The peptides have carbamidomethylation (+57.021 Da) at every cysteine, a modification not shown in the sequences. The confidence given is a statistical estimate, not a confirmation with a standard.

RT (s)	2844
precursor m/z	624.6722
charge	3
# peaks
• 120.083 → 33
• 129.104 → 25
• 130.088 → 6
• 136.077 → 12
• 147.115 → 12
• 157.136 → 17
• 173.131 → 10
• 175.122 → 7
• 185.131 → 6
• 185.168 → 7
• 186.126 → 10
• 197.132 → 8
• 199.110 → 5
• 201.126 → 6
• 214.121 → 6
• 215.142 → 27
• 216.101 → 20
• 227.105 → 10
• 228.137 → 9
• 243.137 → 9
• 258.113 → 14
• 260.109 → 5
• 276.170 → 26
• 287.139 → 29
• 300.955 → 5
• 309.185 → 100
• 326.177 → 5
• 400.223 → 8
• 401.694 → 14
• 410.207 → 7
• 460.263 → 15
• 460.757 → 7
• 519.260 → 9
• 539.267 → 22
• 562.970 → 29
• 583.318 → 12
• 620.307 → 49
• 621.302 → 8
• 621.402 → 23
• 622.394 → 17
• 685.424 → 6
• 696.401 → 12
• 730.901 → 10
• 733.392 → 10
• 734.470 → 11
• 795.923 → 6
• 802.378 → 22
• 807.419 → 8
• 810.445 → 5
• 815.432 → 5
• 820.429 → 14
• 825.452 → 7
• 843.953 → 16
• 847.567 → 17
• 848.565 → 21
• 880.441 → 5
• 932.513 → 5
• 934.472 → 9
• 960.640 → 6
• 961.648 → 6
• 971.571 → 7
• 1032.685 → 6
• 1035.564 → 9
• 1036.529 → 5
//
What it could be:
1. ELPKDLEINSITQDTR (0.99)
Molecular formula: C79H134N22O30
Mass error: +16.6 ppm
Intensity explained: 22%
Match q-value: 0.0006
Species: Carnobacterium maltaromaticum
Observed mass: 1870.995 Da
Order not fixed by the main ion series: E1-L2, P3-D5, Q13-D14
Matched peaks: 175.122 y1, 215.142 a2, 243.137 b2, 276.170 y2, 519.260 y4, 583.318 b5, 620.307 y5, 696.401 b6, 733.392 y6, 815.432 y14^2, 820.429 y7, 825.452 b7, 934.472 y8

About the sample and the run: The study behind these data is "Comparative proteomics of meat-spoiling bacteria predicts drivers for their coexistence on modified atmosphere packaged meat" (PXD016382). Sample details: material: bacterial cells; medium: meat simulation medium; time: exponential growth phase. Digestion of the proteins employed trypsin. Instrument: Q Exactive HF-X; fragmentation: HCD.